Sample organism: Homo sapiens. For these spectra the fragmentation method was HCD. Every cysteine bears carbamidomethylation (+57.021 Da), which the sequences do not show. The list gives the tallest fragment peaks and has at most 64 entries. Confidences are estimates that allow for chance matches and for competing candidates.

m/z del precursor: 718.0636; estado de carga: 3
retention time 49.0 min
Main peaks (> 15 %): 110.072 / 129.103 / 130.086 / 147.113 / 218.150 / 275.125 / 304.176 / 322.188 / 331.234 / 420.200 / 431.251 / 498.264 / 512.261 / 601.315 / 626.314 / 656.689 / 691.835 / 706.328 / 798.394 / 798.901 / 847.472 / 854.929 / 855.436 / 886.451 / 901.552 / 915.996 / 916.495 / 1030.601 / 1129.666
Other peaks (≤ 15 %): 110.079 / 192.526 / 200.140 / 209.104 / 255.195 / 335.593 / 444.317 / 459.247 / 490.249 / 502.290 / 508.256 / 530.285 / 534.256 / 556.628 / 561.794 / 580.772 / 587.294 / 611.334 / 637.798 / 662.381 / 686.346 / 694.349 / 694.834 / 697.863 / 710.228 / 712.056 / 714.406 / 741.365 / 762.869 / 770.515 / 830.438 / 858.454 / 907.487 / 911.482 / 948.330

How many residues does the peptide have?
A total of 20 residues.

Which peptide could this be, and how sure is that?
ALHHAALN(deam)GHVEMVNLLLAK [very strong]

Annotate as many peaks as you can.
110.072 H immonium
129.103 y1-H2O
130.086 y1-NH3
147.113 y1
200.140 y2-H2O
209.104 int(HA)
218.150 y2
275.125 int(HH)
304.176 b3-H2O
322.188 b3
331.234 y3
431.251 a4
444.317 y4
459.247 b4
502.290 a5
512.261 b10^2+
530.285 b5
561.794 b11^2+
601.315 b6
626.314 b12^2+
656.689 y18^3+
662.381 y12^2+
691.835 b13^2+
712.056 parent-H2O^3+
714.406 b7
741.365 b14^2+
770.515 y7
798.394 b15^2+
798.901 b15^2+ 13C
847.472 y16^2+
854.929 b16^2+
855.436 b16^2+ 13C
858.454 a9
886.451 b9
901.552 y8
907.487 y17-NH3^2+
911.482 b17^2+
915.996 y17^2+
916.495 y17^2+ 13C
1030.601 y9
1129.666 y10